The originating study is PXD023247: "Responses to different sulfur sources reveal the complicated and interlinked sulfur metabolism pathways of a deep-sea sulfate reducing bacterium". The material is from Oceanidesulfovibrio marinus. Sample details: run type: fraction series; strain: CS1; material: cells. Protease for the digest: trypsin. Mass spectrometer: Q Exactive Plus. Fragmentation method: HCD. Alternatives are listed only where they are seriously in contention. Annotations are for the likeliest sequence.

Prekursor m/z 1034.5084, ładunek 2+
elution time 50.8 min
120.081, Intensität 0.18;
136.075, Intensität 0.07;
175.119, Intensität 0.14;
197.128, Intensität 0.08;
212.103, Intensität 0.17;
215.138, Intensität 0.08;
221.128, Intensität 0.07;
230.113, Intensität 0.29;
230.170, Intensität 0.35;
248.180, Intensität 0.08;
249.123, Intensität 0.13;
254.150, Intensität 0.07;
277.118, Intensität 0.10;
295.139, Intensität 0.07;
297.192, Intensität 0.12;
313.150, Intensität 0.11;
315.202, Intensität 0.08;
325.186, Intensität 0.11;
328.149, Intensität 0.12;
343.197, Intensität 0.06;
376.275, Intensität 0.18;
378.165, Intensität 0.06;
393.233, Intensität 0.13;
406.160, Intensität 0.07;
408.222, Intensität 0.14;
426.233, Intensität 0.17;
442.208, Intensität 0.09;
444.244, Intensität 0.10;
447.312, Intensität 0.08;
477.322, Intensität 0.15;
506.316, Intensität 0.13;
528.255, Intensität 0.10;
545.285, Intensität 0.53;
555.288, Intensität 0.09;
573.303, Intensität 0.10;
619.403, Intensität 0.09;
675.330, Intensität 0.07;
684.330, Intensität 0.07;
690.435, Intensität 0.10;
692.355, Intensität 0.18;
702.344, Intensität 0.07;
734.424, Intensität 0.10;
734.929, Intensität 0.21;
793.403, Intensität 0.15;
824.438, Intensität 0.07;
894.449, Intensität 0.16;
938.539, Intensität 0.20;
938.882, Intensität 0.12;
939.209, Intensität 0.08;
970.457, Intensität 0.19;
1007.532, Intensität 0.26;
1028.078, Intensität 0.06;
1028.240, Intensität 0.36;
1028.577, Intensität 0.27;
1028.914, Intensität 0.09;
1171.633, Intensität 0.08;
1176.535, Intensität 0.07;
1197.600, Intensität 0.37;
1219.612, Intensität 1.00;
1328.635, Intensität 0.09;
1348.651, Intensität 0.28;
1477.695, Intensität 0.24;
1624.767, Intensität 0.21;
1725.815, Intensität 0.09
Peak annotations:
m/z 175.119: y1
m/z 545.285: y4
m/z 692.355: y5
m/z 793.403: y6
m/z 894.449: y7
m/z 1007.532: y8
m/z 1219.612: y10
m/z 1348.651: y11
m/z 1477.695: y12
m/z 1624.767: y13
m/z 1725.815: y14
m/z 230.113: b3
m/z 343.197: b4
m/z 444.244: b5
m/z 528.255: y4-NH3
m/z 675.330: y5-NH3
m/z 212.103: b3-H2O
m/z 325.186: b4-H2O
m/z 426.233: b5-H2O
m/z 573.303: b6-H2O
m/z 702.344: b7-H2O
m/z 315.202: a4
m/z 197.128: int. TL-H2O
m/z 215.138: int. TL
m/z 221.128: int. TF-CO
m/z 249.123: int. TF
m/z 277.118: int. FE
m/z 378.165: int. TFE
m/z 406.160: int. FEE
m/z 120.081: Imm-F
Interpretation: AGTLTFEEPDLTTFPC(cam)LR
How sure: 99%
Mass error: +1.9 ppm; Cleavages seen: 12 of 17; Protein match: 1-deoxy-D-xylulose 5-phosphate reductoisomerase (dxr, A0ABX6NEX3); Protein positions: 310-327; Protein's organism: Oceanidesulfovibrio marinus; Measured neutral mass: 2067.002 Da; Order taken from the database: A1-T3, P9-D10, P15-L17